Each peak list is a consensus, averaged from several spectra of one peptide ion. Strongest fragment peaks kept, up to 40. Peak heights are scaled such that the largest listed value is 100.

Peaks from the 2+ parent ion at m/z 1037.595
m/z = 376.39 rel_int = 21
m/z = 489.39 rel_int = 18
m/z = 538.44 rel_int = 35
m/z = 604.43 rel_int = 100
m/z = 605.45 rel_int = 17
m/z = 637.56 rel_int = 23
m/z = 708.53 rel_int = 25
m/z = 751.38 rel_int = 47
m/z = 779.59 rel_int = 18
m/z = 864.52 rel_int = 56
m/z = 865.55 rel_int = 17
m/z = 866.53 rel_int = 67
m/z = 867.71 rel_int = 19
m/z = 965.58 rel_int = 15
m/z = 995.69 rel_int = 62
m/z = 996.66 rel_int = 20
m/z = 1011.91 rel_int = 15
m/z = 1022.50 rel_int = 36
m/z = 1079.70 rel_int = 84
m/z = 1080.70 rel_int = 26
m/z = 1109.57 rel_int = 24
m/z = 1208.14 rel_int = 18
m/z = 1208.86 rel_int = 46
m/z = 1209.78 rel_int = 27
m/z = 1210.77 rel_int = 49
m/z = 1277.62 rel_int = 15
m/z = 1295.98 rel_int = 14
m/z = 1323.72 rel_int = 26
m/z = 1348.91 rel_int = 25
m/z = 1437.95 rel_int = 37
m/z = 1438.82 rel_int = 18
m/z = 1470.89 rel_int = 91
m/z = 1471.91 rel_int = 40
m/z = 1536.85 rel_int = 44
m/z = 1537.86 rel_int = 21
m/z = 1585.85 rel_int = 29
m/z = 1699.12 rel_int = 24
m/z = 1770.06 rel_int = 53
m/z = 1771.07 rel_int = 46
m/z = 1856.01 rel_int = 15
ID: (itraq8)-ALDFLMGGVSAAVSK(itraq8) - 0.99
Modifications: an iTRAQ 8-plex tag on the N-terminus and an iTRAQ 8-plex tag on K15
Molecular formula: C79[13C]14H156N22[15N]2O26S
Calculated monoisotopic mass: 2073.1754 Da
Matched intensity: 89%
Bonds covered: 13 of 14
Protein match: ADP,ATP carrier protein 1, mitochondrial (AAC1, P31167)
Location: 81-95
Explained peaks: {"376.39": "b1", "489.39": "b2", "538.44": "y2", "604.43": "b3", "605.45": "b3 isotope", "637.56": "y3", "708.53": "y4", "751.38": "b4", "779.59": "y5", "864.52": "b5", "865.55": "b5 isotope", "866.53": "y6", "867.71": "y6 isotope", "965.58": "y7", "995.69": "b6", "996.66": "b6 isotope", "1022.50": "y8", "1079.70": "y9", "1080.70": "y9 isotope", "1109.57": "b8", "1208.86": "b9", "1209.78": "b9 isotope", "1210.77": "y10", "1277.62": "b10-H2O", "1295.98": "b10", "1323.72": "y11", "1348.91": "b11-H2O", "1437.95": "b12", "1438.82": "b12 isotope", "1470.89": "y12", "1471.91": "y12 isotope", "1536.85": "b13", "1537.86": "b13 isotope", "1585.85": "y13", "1699.12": "y14"}

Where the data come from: Sample organism: Arabidopsis thaliana. These are CID spectra. The fragment scans are low resolution (about ±0.5 m/z).